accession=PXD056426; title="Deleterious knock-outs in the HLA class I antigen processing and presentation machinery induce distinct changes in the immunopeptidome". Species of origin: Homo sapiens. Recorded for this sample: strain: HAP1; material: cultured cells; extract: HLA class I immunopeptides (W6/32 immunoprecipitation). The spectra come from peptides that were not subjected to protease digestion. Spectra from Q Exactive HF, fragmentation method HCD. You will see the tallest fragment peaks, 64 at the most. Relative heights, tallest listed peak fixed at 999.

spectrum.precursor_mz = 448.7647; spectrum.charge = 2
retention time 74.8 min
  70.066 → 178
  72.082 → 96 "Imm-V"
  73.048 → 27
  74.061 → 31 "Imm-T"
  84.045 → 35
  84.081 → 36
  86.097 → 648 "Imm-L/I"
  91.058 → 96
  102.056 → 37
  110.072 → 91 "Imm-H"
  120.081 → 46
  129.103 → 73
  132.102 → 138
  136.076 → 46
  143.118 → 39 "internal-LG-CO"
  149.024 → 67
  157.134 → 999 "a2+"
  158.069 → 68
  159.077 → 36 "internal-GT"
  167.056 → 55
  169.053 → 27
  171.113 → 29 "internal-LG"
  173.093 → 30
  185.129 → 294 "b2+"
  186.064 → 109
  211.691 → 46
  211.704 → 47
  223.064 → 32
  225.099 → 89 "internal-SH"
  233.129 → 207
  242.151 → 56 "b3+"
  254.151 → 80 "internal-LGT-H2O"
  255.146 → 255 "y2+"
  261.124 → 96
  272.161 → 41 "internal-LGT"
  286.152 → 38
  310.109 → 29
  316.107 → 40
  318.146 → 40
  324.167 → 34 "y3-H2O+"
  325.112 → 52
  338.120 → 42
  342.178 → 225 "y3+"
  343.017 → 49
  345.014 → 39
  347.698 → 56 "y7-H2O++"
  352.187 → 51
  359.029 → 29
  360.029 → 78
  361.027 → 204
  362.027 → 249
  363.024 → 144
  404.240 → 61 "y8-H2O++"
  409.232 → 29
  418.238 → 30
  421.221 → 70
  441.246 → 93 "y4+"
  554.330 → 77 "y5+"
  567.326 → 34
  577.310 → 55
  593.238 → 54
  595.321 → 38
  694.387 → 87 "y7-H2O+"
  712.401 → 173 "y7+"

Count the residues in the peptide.
9 residues long.

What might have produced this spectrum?
- ALGTLVSHV (almost certain)

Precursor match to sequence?
The mass error is +2.4 ppm, as the calculated m/z is 448.7636.

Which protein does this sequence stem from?
Stalled ribosome sensor GCN1 (GCN1, Q92616), residues 915 to 923.

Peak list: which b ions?
b2 and b3.